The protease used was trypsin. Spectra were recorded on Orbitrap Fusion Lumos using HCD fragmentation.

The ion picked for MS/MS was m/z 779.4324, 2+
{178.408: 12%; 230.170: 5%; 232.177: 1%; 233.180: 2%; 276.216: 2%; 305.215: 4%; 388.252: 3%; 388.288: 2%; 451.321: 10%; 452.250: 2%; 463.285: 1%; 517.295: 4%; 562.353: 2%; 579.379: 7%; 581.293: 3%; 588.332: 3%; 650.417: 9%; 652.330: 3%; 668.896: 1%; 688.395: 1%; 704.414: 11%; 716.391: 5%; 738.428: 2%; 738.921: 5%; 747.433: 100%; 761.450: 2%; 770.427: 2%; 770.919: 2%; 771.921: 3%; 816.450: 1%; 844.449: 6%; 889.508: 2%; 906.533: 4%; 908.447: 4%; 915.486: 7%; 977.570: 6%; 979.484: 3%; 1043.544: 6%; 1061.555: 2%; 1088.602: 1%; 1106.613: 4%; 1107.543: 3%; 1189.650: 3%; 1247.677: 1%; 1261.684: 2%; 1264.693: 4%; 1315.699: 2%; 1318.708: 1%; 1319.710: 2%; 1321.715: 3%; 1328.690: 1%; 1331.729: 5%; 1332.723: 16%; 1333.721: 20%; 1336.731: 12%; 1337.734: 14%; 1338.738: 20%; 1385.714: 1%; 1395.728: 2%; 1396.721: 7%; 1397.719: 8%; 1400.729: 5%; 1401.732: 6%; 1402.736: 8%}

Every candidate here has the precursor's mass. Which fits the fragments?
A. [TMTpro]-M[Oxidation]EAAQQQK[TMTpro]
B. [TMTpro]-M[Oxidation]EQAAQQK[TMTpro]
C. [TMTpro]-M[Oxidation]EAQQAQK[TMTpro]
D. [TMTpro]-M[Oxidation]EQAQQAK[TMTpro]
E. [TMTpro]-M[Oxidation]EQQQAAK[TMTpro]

C: [TMTpro]-M[Oxidation]EAQQAQK[TMTpro].

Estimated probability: 99%
Annotation:
  451.321 y1
  579.379 y2
  650.417 y3
  906.533 y5
  977.570 y6
  1106.613 y7
  452.250 b1
  581.293 b2
  652.330 b3
  908.447 b5
  979.484 b6
  1107.543 b7
  562.353 y2-NH3
  761.450 y4-NH3
  889.508 y5-NH3
  1088.602 y7-H2O
  517.295 b2-CH4SO
  588.332 b3-CH4SO
  716.391 b4-CH4SO
  844.449 b5-CH4SO
  915.486 b6-CH4SO
  1043.544 b7-CH4SO
  747.433 parent-CH4SO 2+
  770.427 parent-H2O 2+
  770.919 parent-NH3 2+
  305.215 tag ion